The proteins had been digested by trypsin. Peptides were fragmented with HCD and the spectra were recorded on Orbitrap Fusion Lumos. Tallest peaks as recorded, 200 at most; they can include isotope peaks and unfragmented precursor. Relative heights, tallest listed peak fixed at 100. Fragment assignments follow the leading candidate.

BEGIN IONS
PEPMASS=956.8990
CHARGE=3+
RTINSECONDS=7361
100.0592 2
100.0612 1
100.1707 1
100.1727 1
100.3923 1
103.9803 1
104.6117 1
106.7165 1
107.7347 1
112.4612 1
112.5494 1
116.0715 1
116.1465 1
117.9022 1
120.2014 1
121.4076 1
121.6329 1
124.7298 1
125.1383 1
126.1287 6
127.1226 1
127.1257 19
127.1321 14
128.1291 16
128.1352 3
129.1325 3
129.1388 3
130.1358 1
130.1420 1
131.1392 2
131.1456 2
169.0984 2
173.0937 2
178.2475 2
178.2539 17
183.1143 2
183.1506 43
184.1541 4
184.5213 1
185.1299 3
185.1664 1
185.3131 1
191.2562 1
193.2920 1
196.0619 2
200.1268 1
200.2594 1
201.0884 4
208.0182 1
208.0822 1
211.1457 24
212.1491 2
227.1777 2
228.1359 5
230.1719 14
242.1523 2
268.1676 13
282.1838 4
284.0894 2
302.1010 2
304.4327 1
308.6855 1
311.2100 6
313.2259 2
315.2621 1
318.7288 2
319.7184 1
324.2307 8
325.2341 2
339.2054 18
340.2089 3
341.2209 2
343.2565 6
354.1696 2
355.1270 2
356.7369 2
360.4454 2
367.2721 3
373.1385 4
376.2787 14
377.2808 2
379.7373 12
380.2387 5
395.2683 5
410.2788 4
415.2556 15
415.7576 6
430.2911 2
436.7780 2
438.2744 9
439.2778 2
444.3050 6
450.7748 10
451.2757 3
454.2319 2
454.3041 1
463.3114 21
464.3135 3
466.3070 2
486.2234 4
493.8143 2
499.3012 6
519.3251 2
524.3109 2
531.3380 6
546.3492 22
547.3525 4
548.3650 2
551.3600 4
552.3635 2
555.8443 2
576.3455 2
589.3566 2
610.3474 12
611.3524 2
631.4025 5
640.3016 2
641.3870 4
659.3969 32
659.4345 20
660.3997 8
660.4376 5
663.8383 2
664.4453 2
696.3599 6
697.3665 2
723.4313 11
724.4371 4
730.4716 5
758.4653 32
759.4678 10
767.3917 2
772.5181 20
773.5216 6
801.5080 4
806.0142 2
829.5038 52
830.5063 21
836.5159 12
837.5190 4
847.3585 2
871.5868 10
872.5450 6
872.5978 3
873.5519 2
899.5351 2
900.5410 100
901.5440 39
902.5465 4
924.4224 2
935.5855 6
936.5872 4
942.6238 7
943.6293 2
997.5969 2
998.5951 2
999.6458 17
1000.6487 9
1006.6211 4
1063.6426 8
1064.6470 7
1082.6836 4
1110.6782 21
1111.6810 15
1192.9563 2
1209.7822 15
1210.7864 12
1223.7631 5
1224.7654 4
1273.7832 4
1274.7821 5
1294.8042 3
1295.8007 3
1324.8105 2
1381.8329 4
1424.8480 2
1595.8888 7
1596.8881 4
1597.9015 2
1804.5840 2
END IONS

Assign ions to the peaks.
- 376.28: y1 +K[TMT6plex]
- 463.31: y2 +S
- 610.35: y3 +M[Oxidation]
- 723.43: y4 +L
- 836.52: y5 +I
- 935.59: y6 +V
- 1006.62: y7 +A
- 1063.64: y8 +G
- 1273.78: y10 +PI
- 343.26: b1 +[TMT6plex]-L
- 444.31: b2 +T
- 531.34: b3 +S
- 659.40: b4 +Q
- 758.47: b5 +V
- 829.50: b6 +A
- 900.54: b7 +A
- 997.60: b8 +P
- 1110.68: b9 +I
- 1223.76: b10 +I
- 1294.80: b11 +A
- 1595.89: b14 +EGD
- 546.35: y3-CH4SO
- 659.43: y4-CH4SO
- 772.52: y5-CH4SO
- 871.59: y6-CH4SO
- 942.62: y7-CH4SO
- 999.65: y8-CH4SO
- 1209.78: y10-CH4SO
- 1324.81: y11-CH4SO
- 1381.83: y12-CH4SO
- 641.39: b4-H2O
- 315.26: a1
- 631.40: a4
- 730.47: a5
- 801.51: a6
- 872.55: a7
- 1082.68: a9
- 169.10: internal AP
- 173.09: internal AE-CO
- 183.15: internal PI-CO
- 185.13: internal IA
- 201.09: internal AE
- 211.15: internal PI
- 227.18: internal II
- 228.14: internal QV
- 242.15: internal VAA
- 268.17: internal PIG
- 282.18: internal API
- 284.09: internal EGD-H2O
- 302.10: internal EGD
- 324.23: internal PII
- 339.21: internal VAAP
- 341.22: internal IGAV
- 373.14: internal AEGD
- 395.27: internal APII
- 438.27: internal PIGAV
- 524.31: internal PIIAE
- 551.36: internal PIGAVI
- 230.17: intact tag
- 126.13: tag reporter
- 127.12: tag reporter
- 127.13: tag reporter
- 127.13: tag reporter
- 128.13: tag reporter
- 128.14: tag reporter
- 129.13: tag reporter
- 129.14: tag reporter
- 130.14: tag reporter
- 130.14: tag reporter
- 131.14: tag reporter
- 131.15: tag reporter
- 184.15: internal PI-CO iso1
- 212.15: internal PI iso1
- 325.23: internal PII iso1
- 340.21: internal VAAP iso1
- 377.28: y1 iso1
- 439.28: internal PIGAV iso1
- 464.31: y2 iso1
- 547.35: y3-CH4SO iso1
- 552.36: internal PIGAVI iso1
- 611.35: y3 iso1
- 660.40: b4 iso1
- 660.44: y4-CH4SO iso1
- 724.44: y4 iso1
- 759.47: b5 iso1
- 773.52: y5-CH4SO iso1
- 830.51: b6 iso1
- 837.52: y5 iso1
- 872.60: y6-CH4SO iso1
- 873.55: a7 iso1
- 901.54: b7 iso1
- 902.55: b7 iso2
- 936.59: y6 iso1
- 943.63: y7-CH4SO iso1
- 998.60: b8 iso1
- 1000.65: y8-CH4SO iso1
- 1064.65: y8 iso1
- 1111.68: b9 iso1
- 1210.79: y10-CH4SO iso1
- 1224.77: b10 iso1
- 1274.78: y10 iso1
- 1295.80: b11 iso1
- 1596.89: b14 iso1
- 1597.90: b14 iso2

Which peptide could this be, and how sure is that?
[TMT6plex]-LTSQVAAPIIAEGDPIGAVILM[Oxidation]SK[TMT6plex], 0.99

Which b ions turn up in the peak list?
b1, b2, b3, b4, b5, b6, b7, b8, b9, b10, b11 and b14.

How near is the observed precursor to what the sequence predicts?
Theoretical m/z = 956.8889, thus error = +10.6 ppm.